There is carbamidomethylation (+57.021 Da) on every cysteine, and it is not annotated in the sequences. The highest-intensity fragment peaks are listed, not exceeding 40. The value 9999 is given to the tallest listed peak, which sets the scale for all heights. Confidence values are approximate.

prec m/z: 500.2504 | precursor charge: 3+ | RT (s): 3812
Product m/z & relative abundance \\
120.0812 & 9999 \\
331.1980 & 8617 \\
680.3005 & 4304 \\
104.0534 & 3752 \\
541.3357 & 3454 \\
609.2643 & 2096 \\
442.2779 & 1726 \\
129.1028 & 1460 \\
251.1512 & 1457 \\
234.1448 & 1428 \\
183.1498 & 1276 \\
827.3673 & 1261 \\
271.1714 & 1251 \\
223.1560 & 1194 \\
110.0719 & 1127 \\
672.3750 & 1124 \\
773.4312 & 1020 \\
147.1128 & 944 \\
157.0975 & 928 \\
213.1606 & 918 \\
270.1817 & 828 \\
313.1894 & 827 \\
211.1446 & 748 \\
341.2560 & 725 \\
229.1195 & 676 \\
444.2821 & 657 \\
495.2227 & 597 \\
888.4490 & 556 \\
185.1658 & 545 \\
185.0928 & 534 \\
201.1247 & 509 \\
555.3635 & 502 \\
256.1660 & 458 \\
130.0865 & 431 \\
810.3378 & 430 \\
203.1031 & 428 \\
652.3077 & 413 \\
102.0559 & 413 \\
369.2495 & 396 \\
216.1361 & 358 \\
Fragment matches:
120.0812: Imm-F
331.1980: y3+
680.3005: b6+
104.0534: Imm-M
541.3357: y5+
609.2643: b5+
129.1028: y1-H2O+
251.1512: b2+
234.1448: y2+
183.1498: int(PL-CO)
827.3673: b7+
271.1714: y5++
223.1560: a2+
110.0719: Imm-H
672.3750: y6+
147.1128: y1+
157.0975: y3-H2O++
313.1894: y3-H2O+
211.1446: int(PL)
444.2821: y4+
495.2227: b4+
185.0928: int(PS)
130.0865: y1-NH3+
810.3378: b7-NH3+
652.3077: a6+
102.0559: Imm-E
216.1361: y2-H2O+
Best candidate: HIEDNAFMPLPSK - 0.99
Mods: none
Formula: C67H103N17O20S
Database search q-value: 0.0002
Observed mass: 1497.729 Da
Residues whose order the peaks leave open: H1-I2, E3-D4

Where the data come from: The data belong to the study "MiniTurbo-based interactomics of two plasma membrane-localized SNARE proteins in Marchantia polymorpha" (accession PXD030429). The sample material stems from Marchantia polymorpha. Peptides were produced with trypsin as the protease. MS2 spectra: HCD, acquired on Q Exactive.